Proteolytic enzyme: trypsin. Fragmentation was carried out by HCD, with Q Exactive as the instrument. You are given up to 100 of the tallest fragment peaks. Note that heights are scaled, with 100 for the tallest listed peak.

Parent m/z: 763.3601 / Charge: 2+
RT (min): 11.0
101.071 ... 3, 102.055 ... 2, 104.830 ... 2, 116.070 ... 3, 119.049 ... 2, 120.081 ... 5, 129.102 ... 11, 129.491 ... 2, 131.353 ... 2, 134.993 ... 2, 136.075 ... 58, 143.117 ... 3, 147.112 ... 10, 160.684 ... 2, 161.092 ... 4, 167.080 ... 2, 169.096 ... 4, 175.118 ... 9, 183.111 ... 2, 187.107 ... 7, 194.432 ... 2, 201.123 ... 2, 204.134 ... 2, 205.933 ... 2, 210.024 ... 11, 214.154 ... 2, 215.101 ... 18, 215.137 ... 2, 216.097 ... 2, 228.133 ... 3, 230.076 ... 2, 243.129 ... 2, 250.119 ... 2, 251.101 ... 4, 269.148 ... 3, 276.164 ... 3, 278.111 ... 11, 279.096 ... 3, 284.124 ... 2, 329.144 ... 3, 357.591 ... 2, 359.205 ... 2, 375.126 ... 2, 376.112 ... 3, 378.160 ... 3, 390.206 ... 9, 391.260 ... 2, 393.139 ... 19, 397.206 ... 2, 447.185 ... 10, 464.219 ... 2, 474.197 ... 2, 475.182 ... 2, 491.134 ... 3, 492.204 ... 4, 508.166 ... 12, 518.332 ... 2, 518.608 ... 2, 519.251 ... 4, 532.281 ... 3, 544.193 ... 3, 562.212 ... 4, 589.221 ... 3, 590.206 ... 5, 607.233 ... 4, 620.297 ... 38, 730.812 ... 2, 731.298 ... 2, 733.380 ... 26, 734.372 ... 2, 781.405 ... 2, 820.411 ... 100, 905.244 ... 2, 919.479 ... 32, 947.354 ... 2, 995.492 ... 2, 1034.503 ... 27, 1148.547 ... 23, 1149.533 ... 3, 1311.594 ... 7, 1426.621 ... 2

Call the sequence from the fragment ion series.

Taking the precursor at m/z 763.3601 with its charge of 2+, we get a neutral mass of 1524.706 Da.

y-ion ladder, read starting at the C-terminus, from H2O plus a proton (19.018):
y1 175.118: +156.100 = R
y2 276.164: +101.046 = T
y3 390.206: +114.042 = N
y4 519.251: +129.045 = E
y5 620.297: +101.046 = T
y6 733.380: +113.083 = L/I
y7 820.411: +87.031 = S
y8 919.479: +99.068 = V
y9 1034.503: +115.024 = D
y10 1148.547: +114.044 = N
y11 1311.594: +163.047 = Y
y12 1426.621: +115.027 = D
Beyond the last y ion, up to the whole peptide (MH+): 99.09 = V

b ladder from the N-terminus, baseline proton = 1.007:
b2 215.101: +214.094 = a gap that may be D + V (this step gives no order)
b3 378.160: +163.059 = Y
b4 492.204: +114.044 = N
b5 607.233: +115.029 = D

VDYNDVSITENTR is the matched peptide, and its calculated mass is 1524.706 Da. The ladders do not distinguish L from I.

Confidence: very strong
Marked peaks:
* 820.411 = y7
* 136.075 = imm. Y
* 620.297 = y5
* 919.479 = y8
* 1034.503 = y9
* 733.380 = y6
* 1148.547 = y10
* 393.139 = DYN internal
* 215.101 = b2
* 508.166 = DYND internal
* 278.111 = YN internal
* 175.118 = y1
* 390.206 = y3
* 1311.594 = y11
* 187.107 = a2
* 590.206 = b5-NH3
* 519.251 = y4
* 607.233 = b5
* 251.101 = DY-CO internal
* 492.204 = b4
* 329.144 = NDV internal
* 276.164 = y2
* 279.096 = DY internal
* 378.160 = b3
* 589.221 = b5-H2O
* 201.123 = SI internal
* 475.182 = b4-NH3
* 216.097 = NT internal
* 1426.621 = y12
* 230.076 = ND internal
* 215.137 = IT internal
* 102.055 = imm. E
* 250.119 = YN-CO internal
* 474.197 = b4-H2O
* 183.111 = SI-H2O internal